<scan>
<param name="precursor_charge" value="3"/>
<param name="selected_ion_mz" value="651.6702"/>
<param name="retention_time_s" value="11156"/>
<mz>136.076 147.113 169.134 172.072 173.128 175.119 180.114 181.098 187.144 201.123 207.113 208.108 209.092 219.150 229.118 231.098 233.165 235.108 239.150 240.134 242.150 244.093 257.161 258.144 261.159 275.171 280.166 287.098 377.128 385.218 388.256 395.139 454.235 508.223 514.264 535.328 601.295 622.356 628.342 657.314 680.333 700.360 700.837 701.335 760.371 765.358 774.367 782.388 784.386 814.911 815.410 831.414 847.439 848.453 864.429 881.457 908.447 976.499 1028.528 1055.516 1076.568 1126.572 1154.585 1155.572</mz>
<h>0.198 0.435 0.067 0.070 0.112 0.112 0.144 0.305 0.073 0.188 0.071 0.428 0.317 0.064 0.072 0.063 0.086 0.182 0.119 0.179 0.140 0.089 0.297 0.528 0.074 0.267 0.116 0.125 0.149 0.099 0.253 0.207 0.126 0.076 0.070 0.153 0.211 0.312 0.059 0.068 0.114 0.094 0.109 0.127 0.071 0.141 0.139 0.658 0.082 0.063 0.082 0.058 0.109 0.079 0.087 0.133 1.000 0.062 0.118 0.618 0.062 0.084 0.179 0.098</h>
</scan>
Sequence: QPVSERLDFVC(+57.02)SFLQK (high, 99%)
Calculated mass: 1951.9826 Da
Error: +3.2 ppm
Protein: Nuclear mitotic apparatus protein 1 (NUMA1, Q14980)
Position in protein: 55-70
Organism: Homo sapiens
Peak assignments:
  147.11 y1
  201.12 internal LD-CO
  207.11 internal SF-CO
  208.11 b2-H2O
  209.09 b2-NH3
  229.12 internal LD
  233.17 internal FL-CO
  235.11 internal SF
  242.15 internal LQ
  257.16 y2-H2O
  258.14 y2-NH3
  261.16 internal FL
  275.17 y2
  377.13 internal C(+57.02)SF-H2O
  385.22 internal RLD
  388.26 y3
  395.14 internal C(+57.02)SF
  454.24 b8-H2O²⁺
  508.22 internal C(+57.02)SFL
  514.26 internal ERLD
  535.33 y4
  622.36 y5
  657.31 b11-H2O²⁺
  680.33 b6-NH3
  700.84 b12-H2O²⁺
  701.34 b12-NH3²⁺
  765.36 y6-NH3
  774.37 b13-H2O²⁺
  782.39 y6
  814.91 y13²⁺
  815.41 y13²⁺ 13C
  881.46 y7
  908.45 b8-NH3
  1028.53 y8
  1055.52 b9-NH3
  1154.59 b10-NH3

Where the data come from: Sample species: Homo sapiens. Sample details: material: cell line; strain: OVCAR3. Digestion: trypsin. Peptide fragmentation: HCD.